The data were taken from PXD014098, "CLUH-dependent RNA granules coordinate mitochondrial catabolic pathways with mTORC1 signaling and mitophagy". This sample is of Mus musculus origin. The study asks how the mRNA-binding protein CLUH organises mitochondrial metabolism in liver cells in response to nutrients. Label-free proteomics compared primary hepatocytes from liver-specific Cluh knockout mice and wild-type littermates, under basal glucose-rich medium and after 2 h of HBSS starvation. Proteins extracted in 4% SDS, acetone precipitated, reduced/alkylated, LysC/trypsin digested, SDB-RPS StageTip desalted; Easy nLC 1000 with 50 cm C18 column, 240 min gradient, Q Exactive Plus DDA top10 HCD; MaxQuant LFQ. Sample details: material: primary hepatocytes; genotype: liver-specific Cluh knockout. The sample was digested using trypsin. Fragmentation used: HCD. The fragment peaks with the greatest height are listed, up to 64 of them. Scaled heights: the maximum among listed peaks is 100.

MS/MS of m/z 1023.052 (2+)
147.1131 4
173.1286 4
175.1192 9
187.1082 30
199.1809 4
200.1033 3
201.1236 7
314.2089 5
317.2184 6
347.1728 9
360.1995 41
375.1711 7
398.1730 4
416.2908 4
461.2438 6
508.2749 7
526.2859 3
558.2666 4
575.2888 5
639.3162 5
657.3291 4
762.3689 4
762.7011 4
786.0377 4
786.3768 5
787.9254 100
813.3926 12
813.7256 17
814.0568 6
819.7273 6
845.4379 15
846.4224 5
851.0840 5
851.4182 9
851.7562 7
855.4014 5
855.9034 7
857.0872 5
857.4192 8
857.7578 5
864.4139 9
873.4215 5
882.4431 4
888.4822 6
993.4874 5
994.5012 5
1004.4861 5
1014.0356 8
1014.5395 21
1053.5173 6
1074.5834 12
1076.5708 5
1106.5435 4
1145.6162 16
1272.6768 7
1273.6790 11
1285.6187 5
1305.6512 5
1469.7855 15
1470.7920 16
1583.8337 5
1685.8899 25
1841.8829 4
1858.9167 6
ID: IIEDLRAQIFANSVDNAR, highly likely, 90%
Molecular formula: C88H145N27O29
Theoretical neutral mass: 2044.0702 Da
Matched intensity: 38%
Bond coverage: 5 of 17
From protein: Keratin, type I cytoskeletal 18 (Krt18, P05784)
Location: 125-142
Species: Mus musculus
Observed mass: 2044.089 Da
Order not shown by the fragments: I1-E3, L5-R6, A7-D15, N16-A17
What each peak is: 175.1192 y1 | 360.1995 y3 | 1305.6512 y12 | 787.9254 y14++ | 845.4379 y15++ | 1685.8899 b15 | 199.1809 a2 | 1014.0356 parent-H2O++ | 1014.5395 parent-NH3++
Apparently also in the isolation window: TVLM[Oxidation]NPNIASVQTNEVGLK [z=2] - 147.1131 y1 | 201.1236 b2 | 314.2089 b3 | 317.2184 y3 | 416.2908 y4 | 461.2438 b4 | 575.2888 b5 | 888.4822 y8 | 1074.5834 y10 | 1145.6162 y11 | 1583.8337 y15